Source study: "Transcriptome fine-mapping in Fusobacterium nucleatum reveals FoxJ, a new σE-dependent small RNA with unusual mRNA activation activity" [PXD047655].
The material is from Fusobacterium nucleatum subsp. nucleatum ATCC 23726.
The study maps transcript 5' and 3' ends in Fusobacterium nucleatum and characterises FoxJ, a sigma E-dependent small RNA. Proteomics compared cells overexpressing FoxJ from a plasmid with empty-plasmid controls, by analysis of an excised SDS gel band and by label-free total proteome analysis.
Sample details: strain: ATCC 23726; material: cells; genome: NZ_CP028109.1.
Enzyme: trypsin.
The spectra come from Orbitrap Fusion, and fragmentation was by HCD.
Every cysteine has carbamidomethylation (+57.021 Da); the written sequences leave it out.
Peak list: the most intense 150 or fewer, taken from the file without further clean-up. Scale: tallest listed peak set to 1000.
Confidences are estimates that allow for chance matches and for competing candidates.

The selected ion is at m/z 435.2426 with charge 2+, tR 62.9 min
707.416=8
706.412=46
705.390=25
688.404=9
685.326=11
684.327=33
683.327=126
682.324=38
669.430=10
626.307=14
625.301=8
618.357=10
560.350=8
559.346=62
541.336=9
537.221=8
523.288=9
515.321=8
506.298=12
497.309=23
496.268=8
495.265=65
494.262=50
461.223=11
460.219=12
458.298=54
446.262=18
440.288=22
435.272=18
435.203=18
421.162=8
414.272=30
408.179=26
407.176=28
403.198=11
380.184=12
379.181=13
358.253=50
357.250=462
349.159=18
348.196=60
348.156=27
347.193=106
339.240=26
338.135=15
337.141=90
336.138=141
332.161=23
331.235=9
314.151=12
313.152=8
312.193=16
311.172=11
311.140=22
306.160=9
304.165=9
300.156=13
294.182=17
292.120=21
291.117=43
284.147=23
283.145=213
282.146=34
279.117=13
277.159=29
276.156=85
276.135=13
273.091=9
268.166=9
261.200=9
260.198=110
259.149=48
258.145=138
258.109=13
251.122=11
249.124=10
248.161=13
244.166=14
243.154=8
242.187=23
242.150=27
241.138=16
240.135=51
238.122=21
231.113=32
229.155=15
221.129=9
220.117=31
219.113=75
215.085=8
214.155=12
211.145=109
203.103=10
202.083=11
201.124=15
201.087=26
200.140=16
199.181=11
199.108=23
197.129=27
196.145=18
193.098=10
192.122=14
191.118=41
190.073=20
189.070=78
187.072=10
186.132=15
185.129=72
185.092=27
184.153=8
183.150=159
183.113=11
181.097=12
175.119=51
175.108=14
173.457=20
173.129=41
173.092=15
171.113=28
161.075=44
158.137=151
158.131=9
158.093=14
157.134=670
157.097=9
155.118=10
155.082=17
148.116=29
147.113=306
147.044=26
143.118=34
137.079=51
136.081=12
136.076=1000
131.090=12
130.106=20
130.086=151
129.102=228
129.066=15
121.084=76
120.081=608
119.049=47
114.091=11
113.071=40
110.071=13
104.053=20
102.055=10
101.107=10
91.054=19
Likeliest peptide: YFTTPLK [confident]
Modified residues: none | Monoisotopic mass: 868.4695 Da | Precursor mass error: +1.4 ppm | Intensity explained: 54% | Backbone bonds with an ion: 6 of 6 | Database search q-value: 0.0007 | Species: Fusobacterium nucleatum | Precursor neutral mass: 868.471 Da | Stretches of unproven order: none
Peak identities: 147.113 y1, 260.198 y2, 357.250 y3, 458.298 y4, 559.346 y5, 706.412 y6, 311.140 b2, 129.102 y1-H2O, 130.086 y1-NH3, 242.187 y2-H2O, 339.240 y3-H2O, 440.288 y4-H2O, 541.336 y5-H2O, 688.404 y6-H2O, 283.145 a2, 171.113 internal TP-CO, 175.108 internal TT-CO, 181.097 internal TP-H2O, 183.150 internal PL-CO, 185.092 internal TT-H2O, 199.108 internal TP, 203.103 internal TT, 211.145 internal PL, 221.129 internal FT-CO, 231.113 internal FT-H2O, 249.124 internal FT, 282.146 internal TTP-H2O, 294.182 internal TPL-H2O, 300.156 internal TTP, 312.193 internal TPL, 101.107 imm. K, 120.081 imm. F, 136.076 imm. Y, 121.084 imm. F isotope, 130.106 y1-H2O isotope, 131.090 y1-NH3 isotope, 137.079 imm. Y isotope, 148.116 y1 isotope, 184.153 internal PL-CO isotope, 261.200 y2 isotope, 284.147 a2 isotope, 358.253 y3 isotope, 560.350 y5 isotope, 707.416 y6 isotope
Probably mixed in: AIGMFAEK, 2+, precursor 433.73. Ions: 185.129 b2, 242.150 b3, 276.156 y2, 347.193 y3, 494.262 y4, 625.301 y5, 682.324 y6